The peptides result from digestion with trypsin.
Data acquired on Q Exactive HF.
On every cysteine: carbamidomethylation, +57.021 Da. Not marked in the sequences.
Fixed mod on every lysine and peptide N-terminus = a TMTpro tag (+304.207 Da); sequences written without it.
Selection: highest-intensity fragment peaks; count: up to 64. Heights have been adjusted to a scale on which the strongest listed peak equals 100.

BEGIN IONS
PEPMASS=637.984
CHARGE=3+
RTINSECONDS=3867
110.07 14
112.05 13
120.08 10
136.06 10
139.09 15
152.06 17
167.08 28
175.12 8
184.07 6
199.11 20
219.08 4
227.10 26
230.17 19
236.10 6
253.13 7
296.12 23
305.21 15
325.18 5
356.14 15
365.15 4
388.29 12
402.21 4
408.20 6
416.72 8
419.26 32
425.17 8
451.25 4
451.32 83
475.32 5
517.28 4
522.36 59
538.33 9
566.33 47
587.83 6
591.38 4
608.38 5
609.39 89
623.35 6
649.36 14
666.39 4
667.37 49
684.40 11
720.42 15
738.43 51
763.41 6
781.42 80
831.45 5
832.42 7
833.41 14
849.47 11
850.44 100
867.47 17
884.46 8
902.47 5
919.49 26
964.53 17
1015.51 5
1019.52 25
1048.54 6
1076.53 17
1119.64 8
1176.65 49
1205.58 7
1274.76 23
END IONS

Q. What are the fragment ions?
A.
  451.32 y1 +K
  522.36 y2 +A
  609.39 y3 +S
  738.43 y4 +E
  867.47 y5 +E
  964.53 y6 +P
  419.26 b1 +N
  566.33 b2 +F
  667.37 b3 +T
  781.42 b4 +N
  591.38 y3-H2O
  720.42 y4-H2O
  849.47 y5-H2O
  517.28 y7-H3PO4²⁺
  649.36 b3-H2O
  763.41 b4-H2O
  850.44 b5-H3PO4
  1076.53 b7-H3PO4
  1205.58 b8-H3PO4
  538.33 a2
  199.11 int. PE-CO
  227.10 int. PE
  356.14 int. PEE
  120.08 imm(F)
  305.21 intact tag

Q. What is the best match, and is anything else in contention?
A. {"NFTNS[Phospho]PEESAK": "99%"}

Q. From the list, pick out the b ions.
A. b1, b2, b3 and b4.

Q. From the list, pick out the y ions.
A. y1, y2, y3, y4, y5 and y6.